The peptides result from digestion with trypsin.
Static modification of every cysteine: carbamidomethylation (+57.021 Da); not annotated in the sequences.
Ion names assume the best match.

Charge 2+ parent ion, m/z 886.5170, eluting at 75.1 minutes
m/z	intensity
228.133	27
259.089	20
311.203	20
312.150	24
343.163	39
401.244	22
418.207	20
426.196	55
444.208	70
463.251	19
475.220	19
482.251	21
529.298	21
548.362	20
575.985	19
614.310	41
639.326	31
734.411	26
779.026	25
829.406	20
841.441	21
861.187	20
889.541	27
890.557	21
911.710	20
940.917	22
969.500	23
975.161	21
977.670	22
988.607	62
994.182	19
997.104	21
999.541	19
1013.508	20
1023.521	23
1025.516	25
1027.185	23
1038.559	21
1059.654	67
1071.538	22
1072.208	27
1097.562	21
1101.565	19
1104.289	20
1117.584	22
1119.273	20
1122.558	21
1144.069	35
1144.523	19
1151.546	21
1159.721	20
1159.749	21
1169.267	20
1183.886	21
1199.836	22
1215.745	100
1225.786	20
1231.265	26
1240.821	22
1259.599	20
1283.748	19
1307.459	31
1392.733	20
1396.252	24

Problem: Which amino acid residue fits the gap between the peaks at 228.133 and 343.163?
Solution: For a gap of 115.030, the match is aspartate (D), with residue mass 115.027.

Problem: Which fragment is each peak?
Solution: 548.36 [y4] | 889.54 [y7] | 988.61 [y8] | 1059.65 [y9] | 1215.75 [y11] | 228.13 [b2] | 343.16 [b3] | 444.21 [b4] | 614.31 [b6] | 426.20 [b4-H2O]

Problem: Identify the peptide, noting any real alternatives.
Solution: NLDTIGVAVDLILLFR (0.99)

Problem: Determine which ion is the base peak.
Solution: m/z: 1215.745 | Ion: y11 | Description: the last 11 residues (GVAVDLILLFR), charge 1+